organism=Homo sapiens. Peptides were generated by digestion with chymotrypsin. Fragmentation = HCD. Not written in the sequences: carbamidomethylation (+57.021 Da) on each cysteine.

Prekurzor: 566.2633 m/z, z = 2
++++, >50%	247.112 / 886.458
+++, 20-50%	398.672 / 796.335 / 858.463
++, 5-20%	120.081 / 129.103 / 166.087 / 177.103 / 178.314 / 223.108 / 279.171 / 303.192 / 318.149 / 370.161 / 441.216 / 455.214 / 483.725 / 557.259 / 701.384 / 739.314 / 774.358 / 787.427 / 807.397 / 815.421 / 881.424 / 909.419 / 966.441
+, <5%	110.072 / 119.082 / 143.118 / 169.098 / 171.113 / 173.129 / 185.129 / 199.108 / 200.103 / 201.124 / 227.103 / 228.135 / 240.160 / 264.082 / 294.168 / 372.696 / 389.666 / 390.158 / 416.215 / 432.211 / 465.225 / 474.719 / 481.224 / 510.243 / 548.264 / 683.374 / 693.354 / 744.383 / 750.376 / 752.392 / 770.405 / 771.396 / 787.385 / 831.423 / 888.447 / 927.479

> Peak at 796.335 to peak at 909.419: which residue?
They sit 113.084 apart, and that matches leucine or isoleucine (L/I) (residue mass 113.084).

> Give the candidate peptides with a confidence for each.
  HRTDNDGLGF (prob. 0.99)

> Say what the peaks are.
y1 166.09; y2 223.11; b2 294.17; b4 510.24; b6 739.31; b6++ 370.16; b7 796.34; b7++ 398.67; b8 909.42; b8++ 455.21; b9 966.44; b9++ 483.73; b7-H2O++ 389.67; b7-NH3++ 390.16; b9-H2O++ 474.72; a8 881.42; p-H2O++ 557.26; internal-GLG 228.14; immonium H 110.07; immonium F 120.08

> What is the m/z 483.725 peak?
The ion b9++ gives the peak at m/z 483.725; it corresponds to the first 9 residues (HRTDNDGLG), charge 2+.